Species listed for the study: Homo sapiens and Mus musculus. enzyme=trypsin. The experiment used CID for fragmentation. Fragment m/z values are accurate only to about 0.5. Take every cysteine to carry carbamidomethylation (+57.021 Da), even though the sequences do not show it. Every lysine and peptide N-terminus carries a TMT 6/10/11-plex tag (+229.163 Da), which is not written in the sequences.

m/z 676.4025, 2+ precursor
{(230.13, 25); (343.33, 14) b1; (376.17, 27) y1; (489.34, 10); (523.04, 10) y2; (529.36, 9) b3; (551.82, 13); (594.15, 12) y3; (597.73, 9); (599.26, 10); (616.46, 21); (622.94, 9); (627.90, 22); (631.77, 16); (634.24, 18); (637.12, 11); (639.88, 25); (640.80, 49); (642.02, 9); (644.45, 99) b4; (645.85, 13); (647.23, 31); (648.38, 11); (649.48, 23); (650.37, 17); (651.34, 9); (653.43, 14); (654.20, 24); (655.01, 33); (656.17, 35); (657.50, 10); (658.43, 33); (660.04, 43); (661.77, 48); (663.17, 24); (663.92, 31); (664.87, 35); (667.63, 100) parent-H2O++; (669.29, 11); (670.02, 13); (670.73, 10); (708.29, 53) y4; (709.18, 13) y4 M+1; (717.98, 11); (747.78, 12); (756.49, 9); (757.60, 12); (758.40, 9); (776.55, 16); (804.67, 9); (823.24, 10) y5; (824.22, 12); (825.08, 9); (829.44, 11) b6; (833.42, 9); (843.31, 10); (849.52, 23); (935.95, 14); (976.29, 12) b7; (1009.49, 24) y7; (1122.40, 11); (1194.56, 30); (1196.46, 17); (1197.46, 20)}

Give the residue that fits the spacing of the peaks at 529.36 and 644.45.
Here the gap is 115.09, a match for aspartate (D) with its residue mass of 115.03.

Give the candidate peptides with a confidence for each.
#1 LSVDNAFK, probability 0.99

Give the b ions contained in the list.
b1, b3, b4, b6 and b7.

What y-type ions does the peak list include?
y1, y2, y3, y4, y5 and y7.